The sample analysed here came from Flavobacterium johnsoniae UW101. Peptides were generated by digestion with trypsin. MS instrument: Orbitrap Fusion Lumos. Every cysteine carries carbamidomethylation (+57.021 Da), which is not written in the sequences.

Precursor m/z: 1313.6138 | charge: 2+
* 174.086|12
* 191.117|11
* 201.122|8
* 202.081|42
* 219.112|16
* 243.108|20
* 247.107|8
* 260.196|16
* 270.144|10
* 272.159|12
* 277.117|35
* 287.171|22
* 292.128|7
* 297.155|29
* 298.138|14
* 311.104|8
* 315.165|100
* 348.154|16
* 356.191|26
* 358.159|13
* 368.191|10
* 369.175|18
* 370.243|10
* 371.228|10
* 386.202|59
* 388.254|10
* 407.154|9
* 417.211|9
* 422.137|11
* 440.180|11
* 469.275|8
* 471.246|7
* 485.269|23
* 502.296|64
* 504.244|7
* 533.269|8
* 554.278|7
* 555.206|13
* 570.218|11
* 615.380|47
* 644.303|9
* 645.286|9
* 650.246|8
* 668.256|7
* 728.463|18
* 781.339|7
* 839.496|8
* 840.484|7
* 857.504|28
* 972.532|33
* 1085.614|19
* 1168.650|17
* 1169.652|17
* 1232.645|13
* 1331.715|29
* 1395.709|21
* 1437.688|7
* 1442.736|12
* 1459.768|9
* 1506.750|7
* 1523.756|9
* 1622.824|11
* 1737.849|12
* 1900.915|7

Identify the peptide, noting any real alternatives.
NSLAFEYDYQYM(+15.99)IDEIINQIK
Assignment confidence: confident

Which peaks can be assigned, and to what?
174.086 (a2), 191.117 (int(AF-CO)), 201.122 (int(SL)), 202.081 (b2), 219.112 (int(AF)), 243.108 (int(NQ)), 260.196 (y2), 272.159 (int(SLA)), 277.117 (int(FE)), 287.171 (a3), 292.128 (int(YQ)), 297.155 (b3-H2O), 298.138 (b3-NH3), 311.104 (int(YM(+15.99))), 315.165 (b3), 348.154 (int(AFE)), 356.191 (int(INQ)), 358.159 (int(IDE)), 368.191 (b4-H2O), 369.175 (b4-NH3), 370.243 (y3-H2O), 371.228 (y3-NH3), 386.202 (b4), 388.254 (y3), 407.154 (int(DYQ)), 440.180 (int(FEY)), 469.275 (int(IINQ)), 471.246 (int(IDEI)), 485.269 (y4-NH3), 502.296 (y4), 533.269 (b5), 555.206 (int(FEYD)), 570.218 (int(YDYQ)), 615.380 (y5), 644.303 (b6-H2O), 645.286 (b6-NH3), 728.463 (y6), 839.496 (y7-H2O), 840.484 (y7-NH3), 857.504 (y7), 972.532 (y8), 1085.614 (y9), 1168.650 (y10-CH4SO), 1169.652 (y10-CH4SO 13C), 1232.645 (y10), 1331.715 (y11-CH4SO), 1395.709 (y11), 1459.768 (y12-CH4SO), 1506.750 (y12-NH3), 1622.824 (y13-CH4SO), 1900.915 (y15-CH4SO)

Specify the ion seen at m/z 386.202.
That peak, m/z 386.202, is b4: the first 4 residues (NSLA), charge 1+.

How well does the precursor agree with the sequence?
From the calculated m/z, 1313.6227, an error of -6.8 ppm follows.

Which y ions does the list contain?
y2, y3, y4, y5, y6, y7, y8, y9, y10 and y11.